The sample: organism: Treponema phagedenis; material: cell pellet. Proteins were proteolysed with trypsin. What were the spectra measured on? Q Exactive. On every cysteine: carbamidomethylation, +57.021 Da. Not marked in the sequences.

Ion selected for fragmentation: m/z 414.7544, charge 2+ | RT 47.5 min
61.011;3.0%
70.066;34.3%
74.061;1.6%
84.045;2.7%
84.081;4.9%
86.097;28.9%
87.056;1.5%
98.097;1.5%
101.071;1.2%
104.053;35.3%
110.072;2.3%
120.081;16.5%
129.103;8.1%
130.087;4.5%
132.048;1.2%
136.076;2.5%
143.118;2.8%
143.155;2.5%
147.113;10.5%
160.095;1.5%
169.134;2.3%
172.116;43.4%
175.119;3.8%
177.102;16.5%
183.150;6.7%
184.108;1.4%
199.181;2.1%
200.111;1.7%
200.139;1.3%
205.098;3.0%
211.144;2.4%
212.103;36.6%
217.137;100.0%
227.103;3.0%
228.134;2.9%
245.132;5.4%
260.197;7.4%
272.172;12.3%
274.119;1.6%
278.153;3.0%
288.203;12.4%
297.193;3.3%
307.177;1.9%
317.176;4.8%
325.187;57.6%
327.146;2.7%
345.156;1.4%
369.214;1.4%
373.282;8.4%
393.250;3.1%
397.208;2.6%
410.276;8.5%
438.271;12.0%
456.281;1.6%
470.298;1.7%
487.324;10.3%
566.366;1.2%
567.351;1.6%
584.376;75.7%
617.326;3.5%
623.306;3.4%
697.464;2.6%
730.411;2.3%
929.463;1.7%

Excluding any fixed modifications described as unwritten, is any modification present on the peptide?
No modifications to list.

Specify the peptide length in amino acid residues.
Its length is 7 residues.

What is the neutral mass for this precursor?
(m/z − 1.00728) × 2 = 827.494 Da.

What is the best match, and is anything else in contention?
MLPNLLK
Certainty: 0.99

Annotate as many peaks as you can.
m/z 147.113: y1
m/z 260.197: y2
m/z 373.282: y3
m/z 487.324: y4
m/z 584.376: y5
m/z 697.464: y6
m/z 245.132: b2
m/z 129.103: y1-H2O
m/z 130.087: y1-NH3
m/z 470.298: y4-NH3
m/z 567.351: y5-NH3
m/z 217.137: a2
m/z 183.150: int(LP-CO)
m/z 184.108: int(PN-CO)
m/z 200.139: int(NL-CO)
m/z 211.144: int(LP)
m/z 212.103: int(PN)
m/z 228.134: int(NL)
m/z 325.187: int(LPN)
m/z 438.271: int(LPNL)
m/z 70.066: imm. P
m/z 84.081: imm. K-NH3
m/z 86.097: imm. L/I
m/z 87.056: imm. N
m/z 104.053: imm. M